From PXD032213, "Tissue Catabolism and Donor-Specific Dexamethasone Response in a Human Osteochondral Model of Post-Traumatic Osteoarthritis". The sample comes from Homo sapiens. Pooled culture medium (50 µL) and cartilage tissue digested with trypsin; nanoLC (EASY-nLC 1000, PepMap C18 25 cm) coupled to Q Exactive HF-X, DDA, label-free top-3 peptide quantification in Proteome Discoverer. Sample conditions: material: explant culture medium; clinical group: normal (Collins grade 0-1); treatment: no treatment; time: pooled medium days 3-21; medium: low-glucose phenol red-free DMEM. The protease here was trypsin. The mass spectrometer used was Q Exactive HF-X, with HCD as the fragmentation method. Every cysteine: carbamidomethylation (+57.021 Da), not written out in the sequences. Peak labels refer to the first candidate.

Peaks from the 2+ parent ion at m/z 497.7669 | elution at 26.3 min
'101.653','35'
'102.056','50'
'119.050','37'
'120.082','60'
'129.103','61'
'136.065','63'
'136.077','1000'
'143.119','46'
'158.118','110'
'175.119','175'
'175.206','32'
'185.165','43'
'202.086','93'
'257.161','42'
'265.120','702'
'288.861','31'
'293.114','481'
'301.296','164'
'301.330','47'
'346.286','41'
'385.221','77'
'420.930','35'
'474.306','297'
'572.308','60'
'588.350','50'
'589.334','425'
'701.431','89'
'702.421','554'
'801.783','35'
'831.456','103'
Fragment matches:
y1 +R 175.119
y4 +SLV 474.306
y5 +N(deam) 589.334
y6 +I 702.421
y7 +E 831.456
b2 +YE 293.114
y2-NH3 257.161
y5-NH3 572.308
a2 265.120
E immonium 102.056
Y immonium 136.077
Proposed peptide: YEIN(deam)SLVR
Confidence: 99%
Not ruled out: none in contention
PTMs: deamidation on N4
Mass error: +6.2 ppm
Cleavages seen: 5 of 7
From protein: Aggrecan core protein (ACAN, P16112)
Position in protein: 2466-2473